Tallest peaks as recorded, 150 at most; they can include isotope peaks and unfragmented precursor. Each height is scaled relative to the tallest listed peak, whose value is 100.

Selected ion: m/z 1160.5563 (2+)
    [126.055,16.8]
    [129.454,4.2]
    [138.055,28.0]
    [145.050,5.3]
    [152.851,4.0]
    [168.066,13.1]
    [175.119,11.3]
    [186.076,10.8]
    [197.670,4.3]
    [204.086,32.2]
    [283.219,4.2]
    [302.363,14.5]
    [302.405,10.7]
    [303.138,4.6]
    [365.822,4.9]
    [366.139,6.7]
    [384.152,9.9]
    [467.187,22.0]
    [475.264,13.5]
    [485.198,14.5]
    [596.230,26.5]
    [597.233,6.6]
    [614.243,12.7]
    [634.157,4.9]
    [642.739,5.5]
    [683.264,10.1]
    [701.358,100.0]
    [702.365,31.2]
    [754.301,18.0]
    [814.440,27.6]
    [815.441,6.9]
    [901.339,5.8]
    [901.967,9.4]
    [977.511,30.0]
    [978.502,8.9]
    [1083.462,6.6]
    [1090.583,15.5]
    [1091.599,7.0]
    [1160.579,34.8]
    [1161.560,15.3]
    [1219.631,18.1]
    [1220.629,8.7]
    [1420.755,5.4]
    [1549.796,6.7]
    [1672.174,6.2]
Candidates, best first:
1. (-17.03)-QNSATESAESIEIYIPEAQTR [almost certain, 99%]
Chemical formula: C98H154N26O39; Precursor mass error: +4.9 ppm; Backbone bonds with an ion: 10 of 20; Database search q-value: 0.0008; Stretches of unproven order: Q1-A4, S7-I11, P16-E17, A18-T20
Explained peaks: 175.119 y1, 475.264 y4, 701.358 y6, 814.440 y7, 977.511 y8, 1090.583 y9, 1219.631 y10, 384.152 b4, 485.198 b5, 614.243 b6, 366.139 b4-H2O, 467.187 b5-H2O, 596.230 b6-H2O, 683.264 b7-H2O, 754.301 b8-H2O, 1083.462 b11-H2O, 597.233 b6-H2O M+1, 702.365 y6 M+1, 815.441 y7 M+1, 978.502 y8 M+1, 1091.599 y9 M+1, 1220.629 y10 M+1

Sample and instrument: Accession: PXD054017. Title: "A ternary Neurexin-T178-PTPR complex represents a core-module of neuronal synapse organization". Species listed for the study: Mus musculus and Rattus norvegicus. Sample conditions: material: brain membrane fraction; treatment: none (input membranes); method: Q Exactive HF-X, HCD top25. Protease used: trypsin. Fragmentation used: HCD.